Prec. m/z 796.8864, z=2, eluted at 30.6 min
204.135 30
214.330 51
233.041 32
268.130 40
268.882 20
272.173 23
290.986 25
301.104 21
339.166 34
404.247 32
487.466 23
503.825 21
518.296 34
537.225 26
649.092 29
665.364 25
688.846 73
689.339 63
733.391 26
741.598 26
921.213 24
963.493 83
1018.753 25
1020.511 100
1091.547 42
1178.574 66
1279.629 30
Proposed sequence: DTPTSAGPNSFNK[+72.0211]GK, probability 75%; else other, probability 25%
Precursor neutral mass: 1591.758 Da
Matched peaks: 204.135 is y2, 404.247 is y3, 518.296 is y4, 665.364 is y5, 688.846 is y13²⁺, 963.493 is y8, 1020.511 is y9, 1091.547 is y10, 1178.574 is y11, 1279.629 is y12

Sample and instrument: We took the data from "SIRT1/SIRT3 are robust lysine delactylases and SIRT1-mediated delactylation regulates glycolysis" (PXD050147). The sample originates from Homo sapiens. Conditions of this sample: strain: HepG2; material: cells; health: hepatoblastoma; genotype: SIRT1 knockout; extract: lysine lactylation peptide enrichment (pan anti-Kla). The proteins underwent trypsin digestion. The mass spectrometer used was Q Exactive HF, with HCD as the fragmentation method.